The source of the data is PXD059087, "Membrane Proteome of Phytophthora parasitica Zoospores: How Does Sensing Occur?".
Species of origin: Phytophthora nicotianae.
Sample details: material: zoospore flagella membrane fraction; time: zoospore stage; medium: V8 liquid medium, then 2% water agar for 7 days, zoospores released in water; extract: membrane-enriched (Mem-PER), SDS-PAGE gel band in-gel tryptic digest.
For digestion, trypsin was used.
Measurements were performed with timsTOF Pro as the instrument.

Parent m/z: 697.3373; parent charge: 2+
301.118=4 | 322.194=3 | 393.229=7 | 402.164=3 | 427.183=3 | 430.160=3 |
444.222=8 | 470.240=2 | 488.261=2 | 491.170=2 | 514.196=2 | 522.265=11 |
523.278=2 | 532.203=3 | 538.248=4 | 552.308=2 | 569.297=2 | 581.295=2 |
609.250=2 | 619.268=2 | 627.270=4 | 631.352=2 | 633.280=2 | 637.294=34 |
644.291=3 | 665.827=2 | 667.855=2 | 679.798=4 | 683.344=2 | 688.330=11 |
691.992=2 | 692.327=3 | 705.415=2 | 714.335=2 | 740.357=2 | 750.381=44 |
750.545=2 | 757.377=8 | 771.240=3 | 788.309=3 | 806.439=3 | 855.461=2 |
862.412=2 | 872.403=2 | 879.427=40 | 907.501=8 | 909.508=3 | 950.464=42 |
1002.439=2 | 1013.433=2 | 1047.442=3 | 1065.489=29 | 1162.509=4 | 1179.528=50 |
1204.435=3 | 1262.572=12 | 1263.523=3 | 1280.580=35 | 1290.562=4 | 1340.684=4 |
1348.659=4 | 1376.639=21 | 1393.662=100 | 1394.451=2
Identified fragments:
ion	m/z
y3 +AFR	393.229
y4 +E	522.265
y5 +D	637.294
y6 +L	750.381
y7 +E	879.427
y8 +A	950.464
y9 +D	1065.489
y10 +N	1179.528
y11 +T	1280.580
b6	644.291
b7 +L	757.377
b8 +D	872.403
y10-NH3	1162.509
y11-H2O	1262.572
b4-NH3	427.183
b6-NH3	627.270
b7-NH3	740.357
p-H2O²⁺	688.330
p	1393.662
internal-NDA	301.118
internal-TNDA	402.164
internal-NDAE	430.160
Matches:
* ITNDAELDEAFR (very strong)
Chemical formula: C59H92N16O23; Mass error: +5.7 ppm; Matched intensity: 78%; Cleavages seen: 9 of 11